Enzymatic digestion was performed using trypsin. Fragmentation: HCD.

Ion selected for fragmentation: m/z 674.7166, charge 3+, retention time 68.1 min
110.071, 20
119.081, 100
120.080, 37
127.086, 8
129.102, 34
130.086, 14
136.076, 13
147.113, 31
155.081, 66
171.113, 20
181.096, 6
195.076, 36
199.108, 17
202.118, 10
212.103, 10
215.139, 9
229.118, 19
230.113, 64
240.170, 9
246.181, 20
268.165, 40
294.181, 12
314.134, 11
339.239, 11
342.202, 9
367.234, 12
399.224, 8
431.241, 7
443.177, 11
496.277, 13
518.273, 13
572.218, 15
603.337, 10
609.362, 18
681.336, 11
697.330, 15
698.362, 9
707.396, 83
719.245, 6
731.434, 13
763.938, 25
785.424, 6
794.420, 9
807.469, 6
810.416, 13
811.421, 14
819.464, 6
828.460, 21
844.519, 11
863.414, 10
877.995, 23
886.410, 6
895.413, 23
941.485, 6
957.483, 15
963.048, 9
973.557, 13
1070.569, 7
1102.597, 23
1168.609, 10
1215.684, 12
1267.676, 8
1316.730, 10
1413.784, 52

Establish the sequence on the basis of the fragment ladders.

The precursor at m/z 674.7166, charge 3+, has a neutral mass of 2021.128 Da.

y ions: C-terminus first, starting mass water plus a proton (19.018):
y1 147.113: +128.095 = K
y2 246.181: +99.068 = V
y(n) 603.337: +357.156 = a gap, left open
y(n) 731.434: +128.097 = K
y(n) 844.519: +113.085 = L/I
y(n) 973.557: +129.038 = E
y(n) 1102.597: +129.040 = E
y(n) 1215.684: +113.087 = L/I
y(n) 1316.730: +101.046 = T
y(n) 1413.784: +97.054 = P
What remains between the final y ion and the whole peptide (MH+)? 608.35 = a gap, left open

Here is the b series, read from the N-terminus and starting from a proton (1.007):
b2 155.081: +154.074 = a gap that fits G + P (order open)
b3 268.165: +113.084 = L/I
b4 367.234: +99.069 = V
b5 496.277: +129.043 = E
b6 609.362: +113.085 = L/I
b8 807.469: +198.107 = a gap that fits P + T (order open)

From these steps alone: [gap 154.074]LVELPTLEELK[gap 357.156]VK. Mass does not tell L from I, so L stands for either.

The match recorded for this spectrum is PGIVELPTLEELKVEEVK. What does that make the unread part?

PG weighs 154.074, for the gap of 154.074.
VEE weighs 357.154, for the gap of 357.156.
Its calculated mass is 2021.130 Da, and the precursor gives 2021.128.

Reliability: 0.99
Peak identities: {"127.086": "a2", "129.102": "y1-18", "130.086": "y1-17", "147.113": "y1", "155.081": "b2", "171.113": "internal GI", "181.096": "internal PT-18", "199.108": "internal PT", "215.139": "internal TL", "229.118": "internal VE", "240.170": "a3", "246.181": "y2", "268.165": "b3", "339.239": "a4", "342.202": "internal IVE", "367.234": "b4", "399.224": "internal GIVE", "496.277": "b5", "603.337": "y5", "609.362": "b6", "707.396": "y12^2+", "731.434": "y6", "763.938": "y13^2+", "807.469": "b8", "828.460": "y14^2+", "844.519": "y7", "877.995": "y15^2+", "963.048": "y17^2+", "973.557": "y8", "1102.597": "y9", "1215.684": "y10", "1316.730": "y11", "1413.784": "y12"}